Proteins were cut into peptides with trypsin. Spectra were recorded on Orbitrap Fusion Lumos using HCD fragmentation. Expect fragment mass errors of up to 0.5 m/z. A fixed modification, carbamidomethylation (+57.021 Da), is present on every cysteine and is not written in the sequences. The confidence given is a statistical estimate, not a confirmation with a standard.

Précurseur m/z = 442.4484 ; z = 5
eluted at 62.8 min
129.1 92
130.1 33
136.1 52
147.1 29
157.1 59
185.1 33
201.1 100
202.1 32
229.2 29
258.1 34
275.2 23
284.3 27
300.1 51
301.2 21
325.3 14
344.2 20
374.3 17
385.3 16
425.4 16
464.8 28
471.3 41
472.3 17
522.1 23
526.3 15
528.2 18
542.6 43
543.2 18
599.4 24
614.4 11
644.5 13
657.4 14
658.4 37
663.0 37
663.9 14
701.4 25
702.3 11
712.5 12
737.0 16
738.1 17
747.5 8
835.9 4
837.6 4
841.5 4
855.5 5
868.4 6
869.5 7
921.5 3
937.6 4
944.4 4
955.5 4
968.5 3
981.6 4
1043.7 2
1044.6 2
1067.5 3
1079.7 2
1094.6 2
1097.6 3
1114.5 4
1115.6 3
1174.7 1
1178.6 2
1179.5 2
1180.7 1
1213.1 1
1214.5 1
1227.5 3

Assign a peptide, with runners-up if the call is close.
ALDIDLDKPLADSEKLPVQK
How sure: 99%

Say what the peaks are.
[(129.1, "y1-H2O"), (147.1, "y1"), (157.1, "a2"), (185.1, "b2"), (258.1, "y2-NH3"), (275.2, "y2"), (300.1, "b3"), (374.3, "y3"), (385.3, "a4"), (464.8, "y8++"), (471.3, "y4"), (472.3, "y4 isotope"), (528.2, "b5"), (542.6, "b15+++"), (599.4, "y16+++"), (614.4, "y11++"), (663.0, "y12++"), (712.5, "y6"), (841.5, "y7"), (869.5, "b16++"), (955.5, "y17++"), (981.6, "b9"), (1043.7, "y9"), (1094.6, "b10"), (1097.6, "y10-NH3"), (1114.5, "y10"), (1115.6, "y10 isotope")]

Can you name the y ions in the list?
y1, y2, y3, y4, y6, y7, y8, y9, y10, y11, y12, y16 and y17.

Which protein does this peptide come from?
AP-3 complex subunit delta-1 (Ap3d1, O54774), residues 797 to 816.

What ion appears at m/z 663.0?
Peak m/z 663.0 -> y12++: the last 12 residues (PLADSEKLPVQK), charge 2+.

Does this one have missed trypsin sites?
Cleavage was missed after K15, for a total of 1.